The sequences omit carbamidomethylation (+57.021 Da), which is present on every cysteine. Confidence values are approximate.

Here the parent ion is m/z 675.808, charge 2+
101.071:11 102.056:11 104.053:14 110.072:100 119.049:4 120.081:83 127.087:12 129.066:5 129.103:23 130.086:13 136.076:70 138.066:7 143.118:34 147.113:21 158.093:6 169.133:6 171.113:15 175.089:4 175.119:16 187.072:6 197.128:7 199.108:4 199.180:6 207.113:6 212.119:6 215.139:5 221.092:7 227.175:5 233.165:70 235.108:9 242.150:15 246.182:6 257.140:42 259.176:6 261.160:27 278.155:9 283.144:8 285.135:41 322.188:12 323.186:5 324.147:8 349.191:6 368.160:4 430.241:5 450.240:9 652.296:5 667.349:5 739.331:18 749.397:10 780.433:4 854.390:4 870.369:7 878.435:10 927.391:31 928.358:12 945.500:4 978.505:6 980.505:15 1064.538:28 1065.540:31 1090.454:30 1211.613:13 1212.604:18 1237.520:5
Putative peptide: LFYGMSSDTAMK (very strong)
Theoretical neutral mass: 1349.5996 Da
Intensity explained: 43%
Observed mass: 1349.601 Da
Residues the ladder does not order: S7-D8
Fragment annotation:
101.071 11 n/a
102.056 11 n/a
104.053 14 imm M
110.072 100 n/a
119.049 4 n/a
120.081 83 imm F
127.087 12 n/a
129.066 5 n/a
129.103 23 y1-H2O
130.086 13 y1-NH3
136.076 70 imm Y
138.066 7 n/a
143.118 34 n/a
147.113 21 y1
158.093 6 n/a
169.133 6 n/a
171.113 15 n/a
175.089 4 n/a
175.119 16 n/a
187.072 6 n/a
197.128 7 n/a
199.108 4 n/a
199.180 6 n/a
207.113 6 n/a
212.119 6 n/a
215.139 5 n/a
221.092 7 internal YG
227.175 5 n/a
233.165 70 a2
235.108 9 n/a
242.150 15 n/a
246.182 6 n/a
257.140 42 n/a
259.176 6 n/a
261.160 27 b2
278.155 9 y2
283.144 8 n/a
285.135 41 n/a
322.188 12 n/a
323.186 5 n/a
324.147 8 n/a
349.191 6 y3
368.160 4 internal FYG
430.241 5 n/a
450.240 9 y4
652.296 5 y6
667.349 5 n/a
739.331 18 y7
749.397 10 n/a
780.433 4 n/a
854.390 4 n/a
870.369 7 y8
878.435 10 n/a
927.391 31 y9
928.358 12 n/a
945.500 4 n/a
978.505 6 n/a
980.505 15 n/a
1064.538 28 n/a
1065.540 31 n/a
1090.454 30 y10
1211.613 13 n/a
1212.604 18 n/a
1237.520 5 y11
Probable co-eluting peptide: HFSVEGQLEFR (2+), giving y1 175.119, b2 285.135, y2 322.188, y6 749.397, y7 878.435, y9 1064.538, y10 1211.613

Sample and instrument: The enzyme used for digestion was trypsin. Which fragmentation method? HCD.